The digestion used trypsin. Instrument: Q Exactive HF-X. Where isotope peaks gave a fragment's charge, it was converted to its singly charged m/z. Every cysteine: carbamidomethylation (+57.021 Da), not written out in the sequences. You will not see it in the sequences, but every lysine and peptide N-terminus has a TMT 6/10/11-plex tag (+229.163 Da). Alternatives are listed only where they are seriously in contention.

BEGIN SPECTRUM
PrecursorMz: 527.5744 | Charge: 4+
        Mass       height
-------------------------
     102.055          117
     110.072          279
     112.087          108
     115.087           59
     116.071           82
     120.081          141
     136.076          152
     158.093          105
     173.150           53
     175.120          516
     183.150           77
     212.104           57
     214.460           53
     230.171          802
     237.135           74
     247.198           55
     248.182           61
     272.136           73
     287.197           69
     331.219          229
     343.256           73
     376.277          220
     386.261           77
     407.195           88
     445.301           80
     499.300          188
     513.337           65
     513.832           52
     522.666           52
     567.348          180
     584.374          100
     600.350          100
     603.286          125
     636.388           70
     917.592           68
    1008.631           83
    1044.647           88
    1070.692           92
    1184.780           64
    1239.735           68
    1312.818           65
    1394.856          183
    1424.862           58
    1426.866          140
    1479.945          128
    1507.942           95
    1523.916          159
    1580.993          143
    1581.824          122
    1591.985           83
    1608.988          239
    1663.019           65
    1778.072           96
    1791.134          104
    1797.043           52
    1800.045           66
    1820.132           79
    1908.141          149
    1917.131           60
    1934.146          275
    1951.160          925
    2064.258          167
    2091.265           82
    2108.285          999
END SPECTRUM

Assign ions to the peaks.
102.055 is E immonium; 112.087 is R-NH3 immonium; 158.093 is y1-NH3; 175.120 is y1; 230.171 is whole tag; 272.136 is y2-NH3; 331.219 is b1; 499.300 is y4; 567.348 is b3-NH3; 584.374 is b3; 600.350 is y5; 1070.692 is y7; 1312.818 is y9; 1394.856 is b8; 1426.866 is y10; 1479.945 is a9; 1507.942 is b9; 1523.916 is y11; 1580.993 is a10; 1608.988 is b10

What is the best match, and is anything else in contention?
TPRPNELKITPLNR, secure, 99%

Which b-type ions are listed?
b1, b3, b8, b9 and b10.

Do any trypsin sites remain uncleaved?
The number of missed sites is 1: after K8.